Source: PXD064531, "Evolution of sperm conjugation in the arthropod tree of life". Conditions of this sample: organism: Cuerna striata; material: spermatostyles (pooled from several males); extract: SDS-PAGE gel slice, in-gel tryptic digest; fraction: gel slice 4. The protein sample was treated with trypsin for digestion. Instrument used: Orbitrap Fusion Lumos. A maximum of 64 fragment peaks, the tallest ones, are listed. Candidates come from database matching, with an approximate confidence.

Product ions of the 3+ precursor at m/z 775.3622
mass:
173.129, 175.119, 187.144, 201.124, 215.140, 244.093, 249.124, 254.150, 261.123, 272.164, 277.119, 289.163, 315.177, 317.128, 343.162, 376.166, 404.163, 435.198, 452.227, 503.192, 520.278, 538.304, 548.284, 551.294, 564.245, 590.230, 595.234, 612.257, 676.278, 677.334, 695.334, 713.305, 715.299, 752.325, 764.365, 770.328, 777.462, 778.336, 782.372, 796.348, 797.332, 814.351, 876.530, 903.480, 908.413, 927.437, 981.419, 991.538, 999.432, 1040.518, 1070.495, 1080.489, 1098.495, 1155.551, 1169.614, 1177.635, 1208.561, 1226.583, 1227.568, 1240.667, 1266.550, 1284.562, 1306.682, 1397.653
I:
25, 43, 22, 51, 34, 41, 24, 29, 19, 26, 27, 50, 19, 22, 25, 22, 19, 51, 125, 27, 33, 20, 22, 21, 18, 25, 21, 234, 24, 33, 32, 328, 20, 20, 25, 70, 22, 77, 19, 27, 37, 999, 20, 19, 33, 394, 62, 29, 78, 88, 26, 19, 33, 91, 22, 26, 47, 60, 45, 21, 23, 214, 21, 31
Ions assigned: 175.119 is y1, 289.163 is y3, 452.227 is y4, 612.257 is y5, 713.305 is y6, 814.351 is y7, 927.437 is y8, 1040.518 is y9, 1155.551 is y10, 1226.583 is y11, 272.164 is b3, 695.334 is b6, 782.372 is b7, 999.432 is b9, 1098.495 is b10, 1284.562 is b12, 1397.653 is b13, 435.198 is y4-NH3, 595.234 is y5-NH3, 796.348 is y7-H2O, 797.332 is y7-NH3, 1208.561 is y11-H2O, 254.150 is b3-H2O, 548.284 is b5-H2O, 677.334 is b6-H2O, 764.365 is b7-H2O, 981.419 is b9-H2O, 1080.489 is b10-H2O, 1266.550 is b12-H2O, 1070.495 is a10, 187.144 is IT-CO internal, 215.140 is IT internal, 249.124 is TF internal, 277.119 is FE internal, 317.128 is C(cam)GV internal, 343.162 is GVAD internal, 404.163 is SC(cam)GV internal
Suggested sequence: LGTFFESC(cam)GVADLITTC(cam)YGGR
Match probability: 0.99
PTMs: carbamidomethylation on C8 and carbamidomethylation on C17
Formula: C101H154N26O33S2
Cleavages seen: 14 of 20
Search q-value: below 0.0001
Precursor neutral mass: 2323.065 Da
Residues the ladder does not order: L1-T3, F4-E6, C8-G9